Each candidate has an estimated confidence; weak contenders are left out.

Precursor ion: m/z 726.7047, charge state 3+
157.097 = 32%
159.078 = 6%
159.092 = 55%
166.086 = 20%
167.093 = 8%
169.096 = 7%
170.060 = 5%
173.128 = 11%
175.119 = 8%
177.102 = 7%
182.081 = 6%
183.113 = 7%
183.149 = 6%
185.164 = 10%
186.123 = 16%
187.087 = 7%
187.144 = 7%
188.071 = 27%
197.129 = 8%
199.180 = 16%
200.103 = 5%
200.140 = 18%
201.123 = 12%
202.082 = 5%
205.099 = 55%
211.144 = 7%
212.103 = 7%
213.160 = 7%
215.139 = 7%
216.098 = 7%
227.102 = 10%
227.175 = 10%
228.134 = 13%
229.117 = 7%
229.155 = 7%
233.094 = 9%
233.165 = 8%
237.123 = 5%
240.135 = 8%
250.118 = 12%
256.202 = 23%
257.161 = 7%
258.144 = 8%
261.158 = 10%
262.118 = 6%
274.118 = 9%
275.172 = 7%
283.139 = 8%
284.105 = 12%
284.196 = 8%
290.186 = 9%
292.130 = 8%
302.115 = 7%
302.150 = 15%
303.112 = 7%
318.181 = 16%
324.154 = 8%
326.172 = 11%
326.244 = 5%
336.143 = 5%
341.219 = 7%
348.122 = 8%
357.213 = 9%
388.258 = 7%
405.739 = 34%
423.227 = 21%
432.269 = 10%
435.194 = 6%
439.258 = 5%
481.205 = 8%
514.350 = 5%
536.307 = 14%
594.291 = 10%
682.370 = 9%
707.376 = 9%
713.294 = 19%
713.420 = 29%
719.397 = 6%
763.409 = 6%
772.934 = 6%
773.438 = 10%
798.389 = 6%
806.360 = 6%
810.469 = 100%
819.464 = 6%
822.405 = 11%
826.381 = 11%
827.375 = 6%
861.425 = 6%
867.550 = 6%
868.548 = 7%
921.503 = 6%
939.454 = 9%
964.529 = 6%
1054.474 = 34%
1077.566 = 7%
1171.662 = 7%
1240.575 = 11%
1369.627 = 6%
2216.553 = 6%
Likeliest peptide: TMDIDHILDWQPPEVIQK 99%
PTMs: none; Elemental formula: C98H152N24O30S; Cleavages seen: 11 of 17; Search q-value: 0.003; Observed mass: 2177.092 Da; Residues whose order the peaks leave open: T1-M2, I4-H6, P13-V15, Q17-K18
What each peak is: 159.092 (imm W) | 205.099 (a2) | 233.094 (b2) | 257.161 (y2-H2O) | 258.144 (y2-NH3) | 275.172 (y2) | 324.154 (int. PPE) | 326.172 (int. PEV) | 341.219 (int. VIQ) | 348.122 (b3) | 357.213 (y6^2) | 388.258 (y3) | 405.739 (y7^2) | 423.227 (int. PPEV) | 439.258 (int. PEVI) | 481.205 (int. DIDH) | 536.307 (int. PPEVI) | 713.294 (b6) | 713.420 (y6) | 798.389 (a7) | 810.469 (y7) | 826.381 (b7) | 827.375 (b7 isotope) | 921.503 (y8-NH3) | 939.454 (b8) | 1054.474 (b9) | 1240.575 (b10)

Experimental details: Sample conditions: material: lung. Protein cleavage by trypsin. Tandem mass spectra were obtained by HCD.